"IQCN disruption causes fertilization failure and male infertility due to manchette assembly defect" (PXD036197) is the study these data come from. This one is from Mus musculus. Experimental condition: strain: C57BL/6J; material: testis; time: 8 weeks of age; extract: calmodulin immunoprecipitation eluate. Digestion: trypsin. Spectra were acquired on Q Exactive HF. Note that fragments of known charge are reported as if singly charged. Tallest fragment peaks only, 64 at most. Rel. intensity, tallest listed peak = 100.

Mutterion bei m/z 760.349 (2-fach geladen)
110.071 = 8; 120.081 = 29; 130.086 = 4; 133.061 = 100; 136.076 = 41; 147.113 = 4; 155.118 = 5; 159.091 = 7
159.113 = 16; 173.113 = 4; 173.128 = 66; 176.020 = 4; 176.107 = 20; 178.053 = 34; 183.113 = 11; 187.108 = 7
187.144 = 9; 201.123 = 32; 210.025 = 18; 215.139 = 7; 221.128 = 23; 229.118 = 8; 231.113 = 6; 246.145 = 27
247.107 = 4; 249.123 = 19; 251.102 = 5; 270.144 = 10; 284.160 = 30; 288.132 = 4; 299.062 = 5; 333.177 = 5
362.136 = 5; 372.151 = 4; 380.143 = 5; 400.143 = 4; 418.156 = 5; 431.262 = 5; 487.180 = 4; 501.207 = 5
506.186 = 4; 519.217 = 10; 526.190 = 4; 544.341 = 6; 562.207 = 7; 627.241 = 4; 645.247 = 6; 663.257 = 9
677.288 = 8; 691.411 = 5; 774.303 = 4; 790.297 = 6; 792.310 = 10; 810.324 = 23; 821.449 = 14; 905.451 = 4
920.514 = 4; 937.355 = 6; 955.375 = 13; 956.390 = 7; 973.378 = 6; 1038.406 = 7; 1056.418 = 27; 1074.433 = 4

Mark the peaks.
133.061: y1; 246.145: y2; 333.177: y3; 249.123: b2; 810.324: b9; 973.378: b10; 1074.433: b11; 229.118: y2-NH3; 231.113: b2-H2O; 288.132: b3-H2O; 519.217: b6-H2O; 677.288: b8-H2O; 792.310: b9-H2O; 955.375: b10-H2O; 1056.418: b11-H2O; 221.128: a2; 173.128: internal LS-CO; 183.113: internal LS-H2O; 187.144: internal TL-CO; 201.123: internal LS; 215.139: internal TL; 362.136: internal TDY-H2O; 380.143: internal TDY; 120.081: immonium F; 136.076: immonium Y

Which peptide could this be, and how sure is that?
FTGSGSGTDYTLSIN (near certain)

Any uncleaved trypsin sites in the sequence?
No.

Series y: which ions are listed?
y1, y2 and y3.